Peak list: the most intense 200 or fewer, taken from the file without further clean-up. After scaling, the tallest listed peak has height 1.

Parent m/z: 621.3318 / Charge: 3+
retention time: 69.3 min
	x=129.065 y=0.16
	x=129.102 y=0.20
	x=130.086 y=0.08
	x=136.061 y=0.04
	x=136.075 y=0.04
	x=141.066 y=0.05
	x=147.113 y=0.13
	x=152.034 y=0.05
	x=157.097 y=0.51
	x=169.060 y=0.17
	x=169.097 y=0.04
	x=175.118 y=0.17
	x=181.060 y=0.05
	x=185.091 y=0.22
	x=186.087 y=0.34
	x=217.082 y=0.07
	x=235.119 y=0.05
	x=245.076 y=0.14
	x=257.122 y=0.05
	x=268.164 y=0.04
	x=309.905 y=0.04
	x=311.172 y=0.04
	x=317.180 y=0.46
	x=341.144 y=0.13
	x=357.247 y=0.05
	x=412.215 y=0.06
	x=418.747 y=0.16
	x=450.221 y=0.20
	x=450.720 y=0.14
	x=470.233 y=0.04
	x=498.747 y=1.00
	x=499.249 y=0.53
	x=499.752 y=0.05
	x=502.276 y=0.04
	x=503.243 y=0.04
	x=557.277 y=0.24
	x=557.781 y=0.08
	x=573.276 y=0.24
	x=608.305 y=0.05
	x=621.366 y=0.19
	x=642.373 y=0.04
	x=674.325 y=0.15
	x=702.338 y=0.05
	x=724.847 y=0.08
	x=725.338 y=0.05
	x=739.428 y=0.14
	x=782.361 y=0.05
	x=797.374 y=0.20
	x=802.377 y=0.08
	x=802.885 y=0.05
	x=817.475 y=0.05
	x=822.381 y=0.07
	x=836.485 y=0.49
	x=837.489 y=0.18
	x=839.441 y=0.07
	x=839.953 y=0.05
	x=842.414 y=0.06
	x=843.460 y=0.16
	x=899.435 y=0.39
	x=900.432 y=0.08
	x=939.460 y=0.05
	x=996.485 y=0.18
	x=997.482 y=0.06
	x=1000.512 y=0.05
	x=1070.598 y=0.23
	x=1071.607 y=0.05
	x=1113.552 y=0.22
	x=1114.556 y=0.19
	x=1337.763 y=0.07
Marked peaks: 147.113 [y(1)], 357.247 [y(3)], 642.373 [y(6)], 739.428 [y(7)], 836.485 [y(8)], 418.747 [y(8)^2], 1070.598 [y(10)], 1337.763 [y(13)], 839.441 [y(16)^2], 185.091 [b(2)], 129.102 [y(1)-H2O], 130.086 [y(1)-NH3], 157.097 [a(2)], 268.164 [int. PAV], 341.144 [int. PDQ], 502.276 [int. PAVPH], 608.305 [int. PDQPAV], 837.489 [y(8) iso1], 1071.607 [y(10) iso1]
Assignment: SPPDQPAVPHPPPSTPIK - probable, 90%
Formula: C85H132N22O25; Calculated monoisotopic mass: 1860.9734 Da; Error: +0.1 ppm; Share of listed intensity explained: 29%; From protein: Alpha-adducin (ADD1, G7MFT4); Location: 631-648

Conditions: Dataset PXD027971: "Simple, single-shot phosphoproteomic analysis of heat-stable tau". Species in the dataset: Macaca mulatta and Rattus norvegicus. Recorded for this sample: material: dorsolateral prefrontal cortex; time: 7 years of age; age group: young; extract: heat-stable fraction, total lysate (unenriched). Digestion enzyme: trypsin. Measurements were performed with Q Exactive as the instrument.